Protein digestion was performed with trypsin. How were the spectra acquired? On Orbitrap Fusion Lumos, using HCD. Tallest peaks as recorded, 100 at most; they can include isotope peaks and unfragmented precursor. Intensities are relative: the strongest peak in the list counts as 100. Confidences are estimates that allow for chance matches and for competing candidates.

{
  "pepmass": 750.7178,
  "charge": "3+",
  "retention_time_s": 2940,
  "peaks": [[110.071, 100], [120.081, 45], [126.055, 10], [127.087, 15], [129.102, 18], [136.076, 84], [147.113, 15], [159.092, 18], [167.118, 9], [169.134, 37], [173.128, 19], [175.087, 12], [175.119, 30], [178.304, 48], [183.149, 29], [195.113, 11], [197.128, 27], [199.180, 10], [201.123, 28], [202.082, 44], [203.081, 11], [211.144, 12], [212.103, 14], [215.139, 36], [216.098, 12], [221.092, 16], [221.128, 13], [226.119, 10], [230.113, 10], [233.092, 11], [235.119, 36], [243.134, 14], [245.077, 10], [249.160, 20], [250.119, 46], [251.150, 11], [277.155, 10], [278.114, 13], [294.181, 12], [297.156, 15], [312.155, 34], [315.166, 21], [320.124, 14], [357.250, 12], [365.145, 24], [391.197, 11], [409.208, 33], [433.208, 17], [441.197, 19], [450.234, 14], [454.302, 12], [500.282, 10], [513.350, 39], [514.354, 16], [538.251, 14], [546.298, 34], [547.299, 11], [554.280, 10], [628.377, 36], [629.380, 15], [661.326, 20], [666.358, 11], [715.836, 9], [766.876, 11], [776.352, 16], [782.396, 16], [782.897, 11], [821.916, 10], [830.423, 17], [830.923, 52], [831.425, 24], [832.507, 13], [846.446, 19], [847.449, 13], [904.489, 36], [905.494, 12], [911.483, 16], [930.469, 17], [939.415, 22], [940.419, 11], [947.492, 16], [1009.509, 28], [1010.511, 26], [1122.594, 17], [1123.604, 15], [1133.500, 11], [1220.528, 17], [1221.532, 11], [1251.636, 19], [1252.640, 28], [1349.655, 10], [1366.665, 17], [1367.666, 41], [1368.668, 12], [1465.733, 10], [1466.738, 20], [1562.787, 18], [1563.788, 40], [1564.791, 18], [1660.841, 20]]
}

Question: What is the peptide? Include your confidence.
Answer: LSNYLPPVDELYW[+31.9898]DRPIK
Estimated confidence: 90%
Competing matches: none found

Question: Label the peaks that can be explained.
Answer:
- 129.102: y1-H2O
- 136.076: imm Y
- 147.113: y1
- 159.092: imm W
- 173.128: a2
- 201.123: b2
- 294.181: int. PPV
- 297.156: b3-H2O
- 312.155: int. PVD
- 315.166: b3
- 357.250: y3
- 365.145: int. SNY
- 391.197: int. NYL
- 409.208: int. PPVD
- 441.197: int. PVDE
- 513.350: y4
- 514.354: y4 iso1
- 538.251: int. PPVDE
- 554.280: int. PVDEL
- 628.377: y5
- 629.380: y5 iso1
- 821.916: y13-NH3^2
- 830.423: y13^2
- 846.446: y6
- 847.449: y6 iso1
- 1009.509: y7
- 1010.511: y7 iso1
- 1122.594: y8
- 1123.604: y8 iso1
- 1251.636: y9
- 1252.640: y9 iso1
- 1366.665: y10
- 1465.733: y11
- 1562.787: y12

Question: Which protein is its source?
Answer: Tyrosinase copper-binding domain-containing protein (O3P69_004988, A0AAW0UDF1), residues 249 to 266; the same sequence is also encoded elsewhere (other genes: 2).

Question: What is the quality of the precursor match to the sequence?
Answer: Theoretical m/z = 750.7196, thus error = -2.3 ppm.

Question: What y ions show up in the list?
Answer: y1, y3, y4, y5, y6, y7, y8, y9, y10, y11, y12 and y13.

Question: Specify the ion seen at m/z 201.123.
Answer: The identity of the m/z 201.123 peak is b2: the first 2 residues (LS), charge 1+.